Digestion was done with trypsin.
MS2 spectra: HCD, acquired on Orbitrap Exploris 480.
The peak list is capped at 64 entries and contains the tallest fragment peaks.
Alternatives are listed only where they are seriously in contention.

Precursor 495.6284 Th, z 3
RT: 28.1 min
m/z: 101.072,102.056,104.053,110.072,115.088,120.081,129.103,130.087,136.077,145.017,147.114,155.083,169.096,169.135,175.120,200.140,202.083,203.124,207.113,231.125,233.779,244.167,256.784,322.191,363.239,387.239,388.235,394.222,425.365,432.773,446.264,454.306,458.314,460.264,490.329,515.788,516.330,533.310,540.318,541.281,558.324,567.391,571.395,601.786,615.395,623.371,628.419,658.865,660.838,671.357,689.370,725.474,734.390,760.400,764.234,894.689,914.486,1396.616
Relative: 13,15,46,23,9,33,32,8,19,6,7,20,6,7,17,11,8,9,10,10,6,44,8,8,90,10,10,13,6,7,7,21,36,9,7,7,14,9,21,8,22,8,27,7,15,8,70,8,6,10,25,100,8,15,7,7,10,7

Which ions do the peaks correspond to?
175.120 (y1 +R); 458.314 (y4 +GLL); 571.395 (y5 +L); 628.419 (y6 +G); 725.474 (y7 +P); 363.239 (y7^2); 558.324 (b5); 689.370 (b6 +M); 760.400 (b7 +A); 914.486 (b9 +PG); 540.318 (b5-H2O); 671.357 (b6-H2O); 155.083 (internal PG); 104.053 (immonium M)

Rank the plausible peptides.
- KNTLTMAPGLGLLR - very strong, 99%

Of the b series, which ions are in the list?
b5, b6, b7 and b9.